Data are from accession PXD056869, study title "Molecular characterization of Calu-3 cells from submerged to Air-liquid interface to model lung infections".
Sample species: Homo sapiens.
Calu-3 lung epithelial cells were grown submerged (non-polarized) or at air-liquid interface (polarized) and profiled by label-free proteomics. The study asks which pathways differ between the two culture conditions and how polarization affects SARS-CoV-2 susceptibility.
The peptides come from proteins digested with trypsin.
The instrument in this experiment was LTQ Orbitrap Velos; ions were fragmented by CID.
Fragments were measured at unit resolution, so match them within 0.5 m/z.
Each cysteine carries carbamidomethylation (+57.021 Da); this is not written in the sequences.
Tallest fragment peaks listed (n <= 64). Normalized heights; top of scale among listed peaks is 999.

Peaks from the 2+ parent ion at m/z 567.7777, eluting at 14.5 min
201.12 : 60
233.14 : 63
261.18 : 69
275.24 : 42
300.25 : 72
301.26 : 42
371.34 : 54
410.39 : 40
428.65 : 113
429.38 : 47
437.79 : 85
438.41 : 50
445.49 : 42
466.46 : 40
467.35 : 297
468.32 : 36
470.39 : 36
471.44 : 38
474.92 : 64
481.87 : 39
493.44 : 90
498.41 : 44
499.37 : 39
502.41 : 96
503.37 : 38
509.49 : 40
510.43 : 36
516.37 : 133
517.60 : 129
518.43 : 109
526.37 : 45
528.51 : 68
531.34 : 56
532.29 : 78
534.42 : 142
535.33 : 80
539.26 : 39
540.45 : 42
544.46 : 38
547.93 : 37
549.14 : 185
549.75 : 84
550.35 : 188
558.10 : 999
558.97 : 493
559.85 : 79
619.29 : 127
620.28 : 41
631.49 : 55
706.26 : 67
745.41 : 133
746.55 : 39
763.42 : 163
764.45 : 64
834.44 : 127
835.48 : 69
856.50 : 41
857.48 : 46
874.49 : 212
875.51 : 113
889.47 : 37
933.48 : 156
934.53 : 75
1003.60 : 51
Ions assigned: 275.24 y2, 516.37 y4, 631.49 y5, 745.41 y6, 874.49 y7, 437.79 y7(2+), 1003.60 y8, 502.41 y8(2+), 261.18 b2, 619.29 b5, 371.34 y3-17, 856.50 y7-18, 857.48 y7-17, 493.44 y8-18(2+), 233.14 a2, 620.28 b5 13C, 746.55 y6 13C, 875.51 y7 13C
Assignment: MEENDQLKK
P(correct): 0.99
Other candidates: none found
Formula: C46H79N13O18S
Monoisotopic mass: 1133.5387 Da
Share of listed intensity explained: 23%
Bond coverage: 6 of 8
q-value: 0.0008
Protein: B-cell receptor-associated protein 31 (BCAP31, P51572)
Residues: 151-159
Precursor neutral mass: 1133.541 Da
Specificity: one end was not made by the enzyme